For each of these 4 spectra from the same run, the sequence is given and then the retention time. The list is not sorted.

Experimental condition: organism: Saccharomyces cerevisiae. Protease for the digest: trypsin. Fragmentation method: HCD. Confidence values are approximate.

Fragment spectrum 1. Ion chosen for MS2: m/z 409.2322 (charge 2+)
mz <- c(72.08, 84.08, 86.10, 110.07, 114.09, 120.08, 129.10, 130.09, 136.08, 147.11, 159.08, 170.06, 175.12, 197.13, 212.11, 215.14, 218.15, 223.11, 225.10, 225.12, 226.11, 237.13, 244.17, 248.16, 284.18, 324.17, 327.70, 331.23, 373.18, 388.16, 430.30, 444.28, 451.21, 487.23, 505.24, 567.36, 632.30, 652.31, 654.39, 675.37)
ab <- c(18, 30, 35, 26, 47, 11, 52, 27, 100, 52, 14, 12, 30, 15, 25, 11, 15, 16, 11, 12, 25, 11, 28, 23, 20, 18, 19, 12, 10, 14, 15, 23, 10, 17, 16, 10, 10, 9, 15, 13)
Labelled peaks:
* 147.11 = y1 +K
* 218.15 = y2 +A
* 331.23 = y3 +I
* 430.30 = y4 +V
* 567.36 = y5 +H
* 284.18 = y5++
* 654.39 = y6 +S
* 327.70 = y6++
* 388.16 = b3 +YSH
* 487.23 = b4 +V
* 129.10 = y1-H2O
* 130.09 = y1-NH3
* 223.11 = a2
* 225.10 = SH internal
* 237.13 = HV internal
* 324.17 = SHV internal
* 72.08 = immonium V
* 84.08 = immonium K-NH3
* 86.10 = immonium L/I
* 110.07 = immonium H
* 136.08 = immonium Y
Sequence: YSHVIAK
Probability correct: 0.99
RT (min): 49.2

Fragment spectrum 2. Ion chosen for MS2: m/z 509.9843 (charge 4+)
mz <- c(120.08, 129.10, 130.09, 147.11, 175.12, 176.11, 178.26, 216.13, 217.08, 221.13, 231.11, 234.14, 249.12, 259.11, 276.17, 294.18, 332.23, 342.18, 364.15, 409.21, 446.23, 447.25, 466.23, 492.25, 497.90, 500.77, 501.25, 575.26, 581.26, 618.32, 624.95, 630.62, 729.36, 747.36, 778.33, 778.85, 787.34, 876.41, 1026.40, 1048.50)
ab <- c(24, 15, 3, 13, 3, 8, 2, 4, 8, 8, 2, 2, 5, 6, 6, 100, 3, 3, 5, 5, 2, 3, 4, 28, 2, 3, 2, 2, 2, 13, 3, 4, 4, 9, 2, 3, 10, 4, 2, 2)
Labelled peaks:
* 147.11 = y1 +K
* 332.23 = y3 +GK
* 447.25 = y4 +N(deam)
* 618.32 = y6 +GN
* 747.36 = y7 +E
* 876.41 = y8 +E
* 787.34 = y14++
* 630.62 = y17+++ +TSK
* 249.12 = b2 +FT
* 581.26 = b10++
* 129.10 = y1-H2O
* 130.09 = y1-NH3
* 729.36 = y7-H2O
* 778.33 = y14-H2O++
* 231.11 = b2-H2O
* 446.23 = b4-H2O
* 221.13 = a2
* 120.08 = immonium F
Sequence: FTSKPQDENNEEGNN(deam)GKK
Probability correct: 0.98
RT (min): 37.0

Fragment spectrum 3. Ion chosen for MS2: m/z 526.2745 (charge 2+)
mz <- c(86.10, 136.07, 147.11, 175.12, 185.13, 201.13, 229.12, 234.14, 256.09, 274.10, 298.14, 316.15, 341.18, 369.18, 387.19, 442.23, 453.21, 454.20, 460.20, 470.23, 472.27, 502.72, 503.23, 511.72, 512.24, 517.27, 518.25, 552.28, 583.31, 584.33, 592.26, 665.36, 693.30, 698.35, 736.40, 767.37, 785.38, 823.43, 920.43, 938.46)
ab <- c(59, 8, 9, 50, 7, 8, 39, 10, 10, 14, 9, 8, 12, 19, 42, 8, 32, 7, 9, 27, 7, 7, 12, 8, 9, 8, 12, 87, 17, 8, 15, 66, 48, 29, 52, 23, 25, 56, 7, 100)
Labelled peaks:
* 175.12 = y1 +R
* 453.21 = y3 +YD
* 552.28 = y4 +V
* 665.36 = y5 +I
* 736.40 = y6 +A
* 823.43 = y7 +S
* 938.46 = y8 +N(deam)
* 229.12 = b2 +LN(deam)
* 316.15 = b3 +S
* 298.14 = b3-H2O
* 369.18 = b4-H2O
* 201.13 = a2
* 517.27 = p-H2O++
* 185.13 = AI internal
* 256.09 = N(deam)SA-H2O internal
* 274.10 = N(deam)SA internal
* 86.10 = immonium L/I
* 136.07 = immonium Y
Sequence: LN(deam)SAIVYDR
Probability correct: 0.99
RT (min): 69.3

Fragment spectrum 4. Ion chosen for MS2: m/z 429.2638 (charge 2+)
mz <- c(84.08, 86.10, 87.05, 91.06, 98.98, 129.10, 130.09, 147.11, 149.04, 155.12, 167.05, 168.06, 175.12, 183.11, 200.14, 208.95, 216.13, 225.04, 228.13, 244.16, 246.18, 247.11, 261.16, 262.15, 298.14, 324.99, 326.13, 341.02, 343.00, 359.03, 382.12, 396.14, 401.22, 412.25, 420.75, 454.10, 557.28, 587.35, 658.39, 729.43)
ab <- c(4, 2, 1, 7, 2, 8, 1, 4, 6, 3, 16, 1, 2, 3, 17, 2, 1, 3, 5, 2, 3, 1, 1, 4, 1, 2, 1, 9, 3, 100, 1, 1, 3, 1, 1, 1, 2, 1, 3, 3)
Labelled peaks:
* 147.11 = y1 +K
* 261.16 = y3 +GG
* 587.35 = y7
* 658.39 = y8 +A
* 729.43 = y9 +A
* 200.14 = b2 +KA
* 129.10 = y1-H2O
* 130.09 = y1-NH3
* 183.11 = b2-NH3
* 420.75 = p-NH3++
* 84.08 = immonium K-NH3
* 86.10 = immonium L/I
Sequence: KAAAALAGGK
Probability correct: 0.99
RT (min): 34.1